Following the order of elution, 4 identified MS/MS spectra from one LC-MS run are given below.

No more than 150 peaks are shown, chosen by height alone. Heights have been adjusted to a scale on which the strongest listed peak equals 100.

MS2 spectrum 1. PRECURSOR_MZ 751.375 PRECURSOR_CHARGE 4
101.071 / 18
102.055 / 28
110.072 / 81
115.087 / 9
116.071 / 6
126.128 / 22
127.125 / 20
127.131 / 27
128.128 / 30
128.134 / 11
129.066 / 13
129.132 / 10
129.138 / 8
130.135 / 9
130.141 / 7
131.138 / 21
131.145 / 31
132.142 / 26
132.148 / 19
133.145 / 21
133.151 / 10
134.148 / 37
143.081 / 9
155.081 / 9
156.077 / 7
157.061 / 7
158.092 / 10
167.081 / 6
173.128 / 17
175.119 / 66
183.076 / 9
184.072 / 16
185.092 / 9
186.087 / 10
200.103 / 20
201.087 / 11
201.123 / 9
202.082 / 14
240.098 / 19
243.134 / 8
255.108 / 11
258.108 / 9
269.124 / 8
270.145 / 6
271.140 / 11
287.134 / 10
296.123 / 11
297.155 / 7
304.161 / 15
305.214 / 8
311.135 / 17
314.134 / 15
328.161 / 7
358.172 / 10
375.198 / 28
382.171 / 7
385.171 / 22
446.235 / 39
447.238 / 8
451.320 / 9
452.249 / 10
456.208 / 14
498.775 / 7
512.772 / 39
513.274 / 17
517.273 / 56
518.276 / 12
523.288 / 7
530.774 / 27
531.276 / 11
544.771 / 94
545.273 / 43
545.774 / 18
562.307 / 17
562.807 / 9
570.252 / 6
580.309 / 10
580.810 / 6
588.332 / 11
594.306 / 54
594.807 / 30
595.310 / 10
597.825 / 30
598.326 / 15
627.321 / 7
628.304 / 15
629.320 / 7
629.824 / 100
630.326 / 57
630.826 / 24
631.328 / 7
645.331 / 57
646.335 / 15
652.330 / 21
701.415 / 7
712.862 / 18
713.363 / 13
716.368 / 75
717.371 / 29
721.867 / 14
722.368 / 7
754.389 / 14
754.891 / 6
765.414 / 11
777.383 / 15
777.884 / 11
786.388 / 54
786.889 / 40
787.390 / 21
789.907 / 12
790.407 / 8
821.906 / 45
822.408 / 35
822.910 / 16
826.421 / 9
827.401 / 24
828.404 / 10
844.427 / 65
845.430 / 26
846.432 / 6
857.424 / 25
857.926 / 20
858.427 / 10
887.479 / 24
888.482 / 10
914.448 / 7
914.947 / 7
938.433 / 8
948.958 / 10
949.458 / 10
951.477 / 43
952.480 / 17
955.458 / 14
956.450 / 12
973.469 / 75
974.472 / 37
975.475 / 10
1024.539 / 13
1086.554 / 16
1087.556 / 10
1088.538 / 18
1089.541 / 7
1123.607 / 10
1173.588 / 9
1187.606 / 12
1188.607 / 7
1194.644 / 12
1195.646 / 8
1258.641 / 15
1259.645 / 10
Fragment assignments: 629.824 b9++ | 544.771 b7++ | 110.072 immonium H | 716.368 y7 | 973.469 y9 | 175.119 y1 | 844.427 y8 | 645.331 y6 | 630.326 b9++ 13C | 517.273 y5 | 594.306 b8++ | 786.388 b12++ | 821.906 b13++ | 951.477 b6 | 545.273 b7++ 13C | 786.889 b12++ 13C | 446.235 y4 | 974.472 y9 13C | 134.148 reporter | 822.408 b13++ 13C | 131.145 reporter | 128.128 reporter | 594.807 b8++ 13C | 717.371 y7 13C | 375.198 y3 | 102.055 immonium E | 127.131 reporter | 845.430 y8 13C | 132.142 reporter | 857.424 b14++ | 887.479 b6-CH4SO | 827.401 y8-NH3 | 630.826 b9++ 13C2 | 385.171 internal-APSE | 126.128 reporter | 133.145 reporter | 787.390 b12++ 13C2 | 131.138 reporter | 652.330 b3 | 127.125 reporter | 200.103 internal-QA | 857.926 b14++ 13C | 240.098 internal-EQ-H2O | 132.148 reporter | 101.071 immonium Q | 545.774 b7++ 13C2 | 712.862 b11-H2O++ | 1088.538 b7 | 952.480 b6 13C | 173.128 internal-SL-CO | 1086.554 y10 | 184.072 internal-NS-H2O | 822.910 b13++ 13C2 | 646.335 y6 13C | 777.383 b12-H2O++ | 628.304 y6-NH3 | 1258.641 b9 | 314.134 internal-PSE | 304.161 y2 | 955.458 y9-H2O | 202.082 internal-NS | 721.867 b11++ | 456.208 internal-PSEAA | 1024.539 b7-CH4SO | 713.363 b11-H2O++ 13C | 1194.644 b9-CH4SO | 518.276 y5 13C | 1187.606 b8 | 777.884 b12-H2O++ 13C | 201.087 internal-AE | 765.414 b4 | 588.332 b3-CH4SO | 128.134 reporter | 271.140 internal-AQA | 296.123 internal-PSE-H2O | 186.087 internal-AN | 948.958 b16-H2O++ | 129.132 reporter | 858.427 b14++ 13C2 | 595.310 b8++ 13C2 | 888.482 b6-CH4SO 13C | 133.151 reporter | 158.092 y1-NH3 | 1259.645 b9 13C | 828.404 y8-NH3 13C | 452.249 b1 | 949.458 b16-H2O++ 13C | 1087.556 y10 13C | 287.134 y2-NH3 | 358.172 y3-NH3 | 1123.607 b8-CH4SO | 975.475 y9 13C2 | 826.421 y8-H2O | 143.081 internal-AA | 1173.588 y11 | 183.076 internal-AE-H2O | 258.108 internal-EQ | 201.123 internal-SL | 130.135 reporter | 115.087 internal-AA-CO | 185.092 internal-PS | 243.134 internal-EI | 129.138 reporter | 1195.646 b9-CH4SO 13C | 305.214 whole tag | 447.238 y4 13C | 1089.541 b7 13C | 914.448 b15++ | 722.368 b11++ 13C | 701.415 b4-CH4SO | 631.328 b9++ 13C3 | 1188.607 b8 13C | 328.161 internal-QAQ | 627.321 y6-H2O | 914.947 b15++ 13C | 523.288 b2 | 130.141 reporter | 846.432 y8 13C2 | 167.081 internal-PS-H2O | 570.252 internal-PSEAAN
Shortlist: {"[TMTpro]-M[Oxidation]AEIGEHVAPSEAANSLEQAQAAAER as its M+2 isotope": "secure, 99%"}
Modifications: a TMTpro tag on the N-terminus and oxidation on M1
Chemical formula: C118[13C]7H203N35[15N]2O46S
Calculated mass: 2999.4579 Da
Bonds covered: 23 of 25
Neutral mass: 3001.471 Da (M+2 peak)
Order not fixed by the main ion series: G5-E6, P10-S11

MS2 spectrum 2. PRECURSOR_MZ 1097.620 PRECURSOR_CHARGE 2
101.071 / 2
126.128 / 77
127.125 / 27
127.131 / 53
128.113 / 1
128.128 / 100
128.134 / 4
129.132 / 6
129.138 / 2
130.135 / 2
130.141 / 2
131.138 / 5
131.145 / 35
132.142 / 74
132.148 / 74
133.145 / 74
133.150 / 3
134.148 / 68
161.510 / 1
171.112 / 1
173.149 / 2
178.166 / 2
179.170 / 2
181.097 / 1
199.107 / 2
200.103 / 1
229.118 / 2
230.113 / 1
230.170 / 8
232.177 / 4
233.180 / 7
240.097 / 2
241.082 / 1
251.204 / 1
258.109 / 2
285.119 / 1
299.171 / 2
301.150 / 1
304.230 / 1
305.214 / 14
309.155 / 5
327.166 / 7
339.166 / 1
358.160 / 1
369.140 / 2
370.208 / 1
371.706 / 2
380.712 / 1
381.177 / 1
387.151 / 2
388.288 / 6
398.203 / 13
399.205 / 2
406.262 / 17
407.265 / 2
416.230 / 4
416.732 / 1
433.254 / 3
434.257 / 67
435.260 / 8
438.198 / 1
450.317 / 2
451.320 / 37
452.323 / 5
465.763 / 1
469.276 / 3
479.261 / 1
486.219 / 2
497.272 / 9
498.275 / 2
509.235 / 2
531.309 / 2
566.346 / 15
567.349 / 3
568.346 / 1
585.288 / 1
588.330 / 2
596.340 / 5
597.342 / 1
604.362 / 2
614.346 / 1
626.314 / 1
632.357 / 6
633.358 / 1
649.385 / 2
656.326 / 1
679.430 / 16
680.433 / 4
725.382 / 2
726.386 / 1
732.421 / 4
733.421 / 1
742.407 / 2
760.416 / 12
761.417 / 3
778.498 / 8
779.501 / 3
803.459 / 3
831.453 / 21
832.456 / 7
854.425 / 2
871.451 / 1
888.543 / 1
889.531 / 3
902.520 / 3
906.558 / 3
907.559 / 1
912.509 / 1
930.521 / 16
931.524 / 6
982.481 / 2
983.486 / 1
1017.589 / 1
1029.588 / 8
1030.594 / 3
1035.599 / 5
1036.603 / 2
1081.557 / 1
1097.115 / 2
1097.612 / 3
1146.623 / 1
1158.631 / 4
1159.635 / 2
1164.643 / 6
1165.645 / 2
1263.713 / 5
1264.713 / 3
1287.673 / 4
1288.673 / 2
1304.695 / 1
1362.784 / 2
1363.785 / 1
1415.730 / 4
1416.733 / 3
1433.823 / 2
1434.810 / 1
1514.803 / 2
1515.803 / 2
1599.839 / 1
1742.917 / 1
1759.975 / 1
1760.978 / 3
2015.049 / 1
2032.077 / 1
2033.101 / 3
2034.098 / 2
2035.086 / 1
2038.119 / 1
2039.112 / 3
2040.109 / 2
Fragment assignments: 128.128 reporter | 126.128 reporter | 133.145 reporter | 132.142 reporter | 132.148 reporter | 134.148 reporter | 434.257 b1 | 127.131 reporter | 451.320 y1 | 131.145 reporter | 127.125 reporter | 831.453 b5 | 406.262 a1 | 930.521 b6 | 679.430 y3 | 566.346 y2 | 305.214 whole tag | 398.203 internal-PTQA | 760.416 b4 | 497.272 internal-PTQAV | 1029.588 b7 | 435.260 b1 13C | 778.498 y4 | 832.456 b5 13C | 327.166 internal-PTQ | 1164.643 y7 | 129.132 reporter | 632.357 b3 | 931.524 b6 13C | 1035.599 y6 | 309.155 internal-PTQ-H2O | 596.340 internal-PTQAVV | 1263.713 y8 | 131.138 reporter | 452.323 y1 13C | 1158.631 b8 | 680.433 y3 13C | 1287.673 b9 | 128.134 reporter | 1415.730 b10 | 732.421 a4 | 906.558 y5 | 1097.612 precursor++ 13C | 761.417 b4 13C | 1030.594 b7 13C | 1760.978 y13 13C | 889.531 y5-NH3 | 1264.713 y8 13C | 902.520 a6 | 803.459 a5 | 567.349 y2 13C | 133.150 reporter | 1416.733 b10 13C | 779.501 y4 13C | 1159.635 b8 13C | 101.071 immonium Q | 1097.115 precursor++ | 498.275 internal-PTQAV 13C | 387.151 internal-EEQ | 299.171 internal-QAV | 1165.645 y7 13C | 742.407 b4-H2O | 130.135 reporter | 486.219 internal-VEEQ | 399.205 internal-PTQA 13C | 1433.823 y10 | 1288.673 b9 13C | 531.309 b2 | 129.138 reporter | 604.362 a3 | 407.265 a1 13C | 1036.603 y6 13C | 229.118 internal-VE | 130.141 reporter | 1362.784 y9 | 1514.803 b11 | 199.107 internal-PT | 258.109 internal-EQ | 369.140 internal-EEQ-H2O | 240.097 internal-EQ-H2O | 1515.803 b11 13C | 1742.917 b13 | 230.113 internal-TQ | 1363.785 y9 13C | 633.358 b3 13C | 614.346 b3-H2O | 1146.623 y7-H2O | 1759.975 y13 | 171.112 internal-AV | 907.559 y5 13C | 301.150 internal-TQA | 358.160 internal-VEE | 597.342 internal-PTQAVV 13C | 1017.589 y6-H2O | 181.097 internal-PT-H2O | 200.103 internal-QA | 912.509 b6-H2O | 733.421 a4 13C | 888.543 y5-H2O
Shortlist: {"[TMTpro]-EPTQAVVEEQVLDK[TMTpro] as its M+1 isotope": "secure, 99%"}
Modifications: a TMTpro tag on the N-terminus and a TMTpro tag on K14
Chemical formula: C84[13C]14H163N19[15N]4O32
Calculated mass: 2192.2186 Da
Bonds covered: 13 of 13
Neutral mass: 2193.225 Da (M+1 peak)
Order not fixed by the main ion series: none

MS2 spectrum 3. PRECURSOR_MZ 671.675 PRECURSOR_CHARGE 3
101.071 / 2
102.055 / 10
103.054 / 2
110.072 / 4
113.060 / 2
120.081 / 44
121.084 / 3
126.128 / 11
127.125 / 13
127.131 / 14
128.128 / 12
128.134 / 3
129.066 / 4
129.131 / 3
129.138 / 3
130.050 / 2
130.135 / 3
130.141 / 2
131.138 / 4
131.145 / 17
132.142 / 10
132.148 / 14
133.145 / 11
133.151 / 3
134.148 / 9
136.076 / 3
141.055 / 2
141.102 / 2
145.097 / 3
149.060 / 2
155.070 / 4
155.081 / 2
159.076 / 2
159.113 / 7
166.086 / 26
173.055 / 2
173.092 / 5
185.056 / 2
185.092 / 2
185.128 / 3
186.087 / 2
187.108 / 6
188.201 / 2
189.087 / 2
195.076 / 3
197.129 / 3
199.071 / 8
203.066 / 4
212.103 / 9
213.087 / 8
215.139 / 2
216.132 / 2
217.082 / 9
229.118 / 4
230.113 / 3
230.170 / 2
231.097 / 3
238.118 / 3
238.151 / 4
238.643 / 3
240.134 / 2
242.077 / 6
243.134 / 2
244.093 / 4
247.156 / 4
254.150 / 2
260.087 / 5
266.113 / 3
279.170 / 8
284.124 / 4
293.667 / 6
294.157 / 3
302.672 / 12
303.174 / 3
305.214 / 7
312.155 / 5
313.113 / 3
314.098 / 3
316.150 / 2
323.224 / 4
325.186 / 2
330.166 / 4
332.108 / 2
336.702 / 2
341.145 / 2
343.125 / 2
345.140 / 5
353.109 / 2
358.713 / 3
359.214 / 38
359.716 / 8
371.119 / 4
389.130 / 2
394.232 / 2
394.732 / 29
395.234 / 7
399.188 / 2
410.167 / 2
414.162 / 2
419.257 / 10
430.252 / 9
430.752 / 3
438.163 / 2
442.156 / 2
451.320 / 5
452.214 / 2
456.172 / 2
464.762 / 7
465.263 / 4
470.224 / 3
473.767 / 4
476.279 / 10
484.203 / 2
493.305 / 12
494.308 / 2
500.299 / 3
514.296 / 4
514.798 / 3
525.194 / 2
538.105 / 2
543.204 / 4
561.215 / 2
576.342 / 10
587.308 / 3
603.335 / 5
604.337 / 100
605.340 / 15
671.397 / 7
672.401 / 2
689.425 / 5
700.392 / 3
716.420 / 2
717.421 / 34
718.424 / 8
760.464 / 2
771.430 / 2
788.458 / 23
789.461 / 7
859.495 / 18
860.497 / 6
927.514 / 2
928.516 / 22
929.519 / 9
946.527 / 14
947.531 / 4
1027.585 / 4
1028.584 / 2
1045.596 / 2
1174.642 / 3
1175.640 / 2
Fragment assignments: 604.337 b3 | 120.081 immonium F | 717.421 b4 | 166.086 y1 | 788.458 b5 | 928.516 b7-H2O | 859.495 b6 | 131.145 reporter | 605.340 b3 13C | 127.131 reporter | 132.148 reporter | 946.527 b7 | 127.125 reporter | 128.128 reporter | 126.128 reporter | 133.145 reporter | 419.257 b1 | 102.055 immonium E | 132.142 reporter | 476.279 b2 | 576.342 a3 | 134.148 reporter | 212.103 internal-AAS-H2O | 217.082 internal-SE | 929.519 b7-H2O 13C | 279.170 y2 | 718.424 b4 13C | 199.071 internal-SE-H2O | 213.087 internal-ET-H2O | 159.113 internal-SV-CO | 305.214 whole tag | 789.461 b5 13C | 860.497 b6 13C | 187.108 internal-SV | 242.077 internal-GDS-H2O | 173.092 internal-TA | 260.087 internal-GDS | 345.140 internal-TAGD | 689.425 a4 | 312.155 internal-VET-H2O | 330.166 internal-VET | 131.138 reporter | 229.118 internal-VE | 244.093 internal-AGD | 947.531 b7 13C | 1027.585 b8-H2O | 203.066 internal-DS | 129.066 internal-AG | 230.113 internal-AAS | 1174.642 b9 | 121.084 immonium F 13C | 314.098 internal-DSE-H2O | 145.097 internal-TA-CO | 587.308 b3-NH3 | 133.151 reporter | 231.097 internal-ET | 129.138 reporter | 130.135 reporter | 129.131 reporter | 128.134 reporter | 185.128 internal-LA | 700.392 b4-NH3 | 760.464 a5 | 1045.596 b8 | 215.139 internal-EL-CO | 316.150 internal-SVE | 186.087 internal-GQ | 189.087 internal-SE-CO | 771.430 b5-NH3 | 159.076 internal-AS | 101.071 immonium Q | 243.134 internal-EL | 130.141 reporter | 185.056 internal-DS-H2O | 155.081 internal-TA-H2O | 173.055 internal-GD | 332.108 internal-DSE | 1175.640 b9 13C | 389.130 internal-GDSE | 1028.584 b8-H2O 13C
Shortlist: {"[TMTpro]-NGQLAASVETAGDSELF": "secure, 99%"}
Modifications: a TMTpro tag on the N-terminus
Chemical formula: C80[13C]7H138N20[15N]2O32
Calculated mass: 2012.0023 Da
Bonds covered: 11 of 16
Neutral mass: 2012.003 Da
Order not fixed by the main ion series: T10-E15

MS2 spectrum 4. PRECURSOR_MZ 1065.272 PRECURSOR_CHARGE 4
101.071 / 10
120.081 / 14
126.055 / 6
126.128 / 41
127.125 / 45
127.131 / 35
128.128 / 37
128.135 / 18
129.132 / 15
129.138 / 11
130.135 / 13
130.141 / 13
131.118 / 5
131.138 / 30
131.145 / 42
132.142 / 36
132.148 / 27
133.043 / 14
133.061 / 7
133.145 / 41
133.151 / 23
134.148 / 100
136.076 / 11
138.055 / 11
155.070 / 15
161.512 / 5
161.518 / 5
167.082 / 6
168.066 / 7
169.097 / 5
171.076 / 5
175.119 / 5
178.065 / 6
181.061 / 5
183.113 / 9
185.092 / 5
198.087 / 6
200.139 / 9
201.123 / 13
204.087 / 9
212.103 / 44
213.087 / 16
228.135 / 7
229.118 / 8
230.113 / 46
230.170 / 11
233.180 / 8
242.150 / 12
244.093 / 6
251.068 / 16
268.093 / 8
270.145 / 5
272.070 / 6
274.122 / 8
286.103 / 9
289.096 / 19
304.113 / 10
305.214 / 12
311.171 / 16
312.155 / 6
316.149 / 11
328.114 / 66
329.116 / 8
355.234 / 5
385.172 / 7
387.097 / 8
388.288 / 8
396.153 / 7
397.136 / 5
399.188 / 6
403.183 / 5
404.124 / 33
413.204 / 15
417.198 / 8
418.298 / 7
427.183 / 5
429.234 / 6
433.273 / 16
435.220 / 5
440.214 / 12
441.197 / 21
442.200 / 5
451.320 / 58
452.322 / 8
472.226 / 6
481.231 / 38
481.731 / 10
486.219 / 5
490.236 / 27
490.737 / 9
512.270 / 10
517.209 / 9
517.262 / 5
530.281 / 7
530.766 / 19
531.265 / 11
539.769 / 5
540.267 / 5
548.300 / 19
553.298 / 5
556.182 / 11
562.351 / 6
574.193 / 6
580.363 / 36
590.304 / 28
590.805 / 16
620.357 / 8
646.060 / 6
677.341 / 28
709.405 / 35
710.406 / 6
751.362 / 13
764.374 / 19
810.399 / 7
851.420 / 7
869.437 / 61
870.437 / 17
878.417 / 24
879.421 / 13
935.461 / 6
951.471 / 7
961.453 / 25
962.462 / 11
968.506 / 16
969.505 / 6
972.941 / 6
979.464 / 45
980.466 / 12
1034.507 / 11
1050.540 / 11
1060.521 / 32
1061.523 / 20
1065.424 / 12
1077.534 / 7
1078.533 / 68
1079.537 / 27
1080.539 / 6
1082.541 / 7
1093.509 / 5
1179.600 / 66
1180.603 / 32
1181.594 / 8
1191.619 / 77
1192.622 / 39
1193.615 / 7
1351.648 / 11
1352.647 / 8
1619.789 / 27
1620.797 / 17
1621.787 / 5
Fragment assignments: 134.148 reporter | 1191.619 b8 | 1078.533 b7 | 1179.600 y7 | 328.114 internal-PDD | 869.437 y4 | 451.320 y1 | 127.125 reporter | 979.464 b6 | 212.103 internal-PN | 131.145 reporter | 133.145 reporter | 126.128 reporter | 1192.622 b8 13C | 128.128 reporter | 132.142 reporter | 580.363 y2 | 127.131 reporter | 709.405 y3 | 404.124 internal-C[Carbamidomethyl]QD | 1060.521 precursor-H2O++++ | 1180.603 y7 13C | 131.138 reporter | 590.304 y7++ | 677.341 b3 | 1079.537 b7 13C | 1619.789 y11 | 132.148 reporter | 961.453 b6-H2O | 878.417 b5 | 133.151 reporter | 441.197 internal-PDDL | 548.300 b2 | 289.096 internal-C[Carbamidomethyl]Q | 764.374 b4 | 128.135 reporter | 1620.797 y11 13C | 870.437 y4 13C | 311.171 internal-PNV | 968.506 y5 | 433.273 b1 | 590.805 y7++ 13C | 213.087 internal-PD | 129.132 reporter | 133.043 immonium C(cam) | 879.421 b5 13C | 201.123 internal-TV | 130.141 reporter | 130.135 reporter | 980.466 b6 13C | 305.214 whole tag | 242.150 internal-LQ | 440.214 internal-QVPD | 962.462 b6-H2O 13C | 1050.540 a7 | 129.138 reporter | 1351.648 b9 | 316.149 internal-SDL | 304.113 internal-DST | 101.071 immonium Q | 517.209 internal-IC[Carbamidomethyl]QD | 286.103 internal-DST-H2O | 200.139 internal-QV-CO | 183.113 internal-TV-H2O | 229.118 internal-DL | 417.198 internal-TSDL | 274.122 internal-IC[Carbamidomethyl] | 452.322 y1 13C | 329.116 internal-PDD 13C | 1352.647 b9 13C | 810.399 y11++ | 851.420 y4-H2O | 951.471 y5-NH3 | 1082.541 y6 | 228.135 internal-QV | 710.406 y3 13C | 969.505 y5 13C | 1080.539 b7 13C2 | 429.234 internal-SDLL | 244.093 internal-QD | 312.155 internal-VPD | 562.351 y2-H2O | 185.092 internal-PD-CO | 355.234 internal-LLQ | 1621.787 y11 13C2 | 442.200 internal-PDDL 13C | 435.220 y4++ | 427.183 internal-VPDD | 403.183 internal-DSTV
Shortlist: {"[TMTpro]-QDESNTVIC[Carbamidomethyl]QDSTVTSDLLQVPDDLPNVC[Carbamidomethyl]EEK[TMTpro] as its M+1 isotope": "secure, 98%"}
Modifications: a TMTpro tag on the N-terminus, carbamidomethylation on C9, carbamidomethylation on C29 and a TMTpro tag on K32
Chemical formula: C165[13C]14H292N42[15N]4O68S2
Calculated mass: 4256.0598 Da
Bonds covered: 17 of 31
Neutral mass: 4257.059 Da (M+1 peak)
Order not fixed by the main ion series: Q10-V21, P22-L25

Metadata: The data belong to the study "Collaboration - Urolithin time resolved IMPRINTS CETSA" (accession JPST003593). The origin of the sample is Homo sapiens. Recorded for this sample: strain: HEK293; material: cells; fraction: 2. Enzyme used for proteolysis: trypsin. Acquired on Q Exactive with HCD.